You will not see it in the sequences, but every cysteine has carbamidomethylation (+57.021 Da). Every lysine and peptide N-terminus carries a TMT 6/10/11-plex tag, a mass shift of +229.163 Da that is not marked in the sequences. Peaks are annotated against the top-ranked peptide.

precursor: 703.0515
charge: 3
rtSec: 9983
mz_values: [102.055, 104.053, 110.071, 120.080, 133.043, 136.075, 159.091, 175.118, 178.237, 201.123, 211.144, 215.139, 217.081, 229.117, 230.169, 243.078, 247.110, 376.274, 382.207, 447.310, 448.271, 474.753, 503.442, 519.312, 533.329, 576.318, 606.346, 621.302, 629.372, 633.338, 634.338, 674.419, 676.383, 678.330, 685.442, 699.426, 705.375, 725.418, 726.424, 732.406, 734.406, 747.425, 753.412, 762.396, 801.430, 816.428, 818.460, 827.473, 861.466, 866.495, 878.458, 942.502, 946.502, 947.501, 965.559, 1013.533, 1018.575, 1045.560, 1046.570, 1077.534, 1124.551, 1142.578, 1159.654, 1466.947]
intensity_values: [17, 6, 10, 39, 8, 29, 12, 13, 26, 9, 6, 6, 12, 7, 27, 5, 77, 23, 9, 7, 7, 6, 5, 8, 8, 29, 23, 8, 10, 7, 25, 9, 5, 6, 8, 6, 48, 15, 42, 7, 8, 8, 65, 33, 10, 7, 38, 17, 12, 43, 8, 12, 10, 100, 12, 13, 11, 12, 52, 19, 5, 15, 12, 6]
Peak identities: 175.12 -> y1+ +R, 629.37 -> y6+, 726.42 -> y7+ +P, 827.47 -> y8+ +T, 942.50 -> y9+ +D, 1013.53 -> y10+ +A, 1142.58 -> y11+ +E, 448.27 -> b2+ +AF, 606.35 -> b4+ +TG, 753.41 -> b5+ +F, 866.50 -> b6+ +I, 965.56 -> b7+ +V, 725.42 -> a5+, 382.21 -> internal-PGVQ, 102.06 -> imm(E), 120.08 -> imm(F), 230.17 -> intact tag
Peptide: AFTGFIVEADTPGVQIGR, probability 0.99
PTMs: only the fixed ones; Error: +0.7 ppm; Intensity explained: 33%; Backbone bonds with an ion: 11 of 17; Organism: Felis catus; Stretches of unproven order: A1-F2, T3-G4, G13-G17

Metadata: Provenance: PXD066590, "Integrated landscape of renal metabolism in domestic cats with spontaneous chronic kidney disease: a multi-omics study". Origin (species): Felis catus. Recorded for this sample: material: kidney cortex. The proteins underwent trypsin digestion. Data were collected on Orbitrap Fusion Lumos.